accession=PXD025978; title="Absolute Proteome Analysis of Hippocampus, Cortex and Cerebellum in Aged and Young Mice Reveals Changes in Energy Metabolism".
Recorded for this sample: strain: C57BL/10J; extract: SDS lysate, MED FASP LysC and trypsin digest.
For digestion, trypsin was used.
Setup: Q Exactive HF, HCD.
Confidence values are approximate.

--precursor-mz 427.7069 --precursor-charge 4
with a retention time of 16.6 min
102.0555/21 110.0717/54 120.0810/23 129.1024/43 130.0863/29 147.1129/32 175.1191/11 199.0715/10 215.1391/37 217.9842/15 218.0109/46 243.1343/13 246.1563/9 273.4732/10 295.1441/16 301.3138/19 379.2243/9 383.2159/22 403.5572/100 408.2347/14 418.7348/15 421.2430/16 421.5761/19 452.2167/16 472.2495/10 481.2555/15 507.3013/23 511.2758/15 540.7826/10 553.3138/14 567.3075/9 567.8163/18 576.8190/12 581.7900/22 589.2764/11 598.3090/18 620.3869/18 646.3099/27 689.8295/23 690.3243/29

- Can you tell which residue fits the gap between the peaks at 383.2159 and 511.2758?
  That is a gap of 128.0599, so it matches glutamine (Q) (residue mass 128.0586).

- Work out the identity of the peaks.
  175.12 = y1 +R, 246.16 = y2 +A, 383.22 = y3 +H, 511.28 = y4 +Q, 598.31 = y5 +S, 581.79 = y10^2, 646.31 = y11^2 +E, 689.83 = y12^2 +S, 243.13 = b2 +LE, 215.14 = a2, 102.06 = imm E, 110.07 = imm H, 120.08 = imm F

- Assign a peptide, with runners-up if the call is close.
  LESSESRSSFSQHAR
Confidence in the match: 99%

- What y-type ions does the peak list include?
  y1, y2, y3, y4, y5, y10, y11 and y12.

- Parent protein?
  Prelamin-A/C (Lmna, P48678), residues 421 to 435.

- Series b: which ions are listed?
  b2.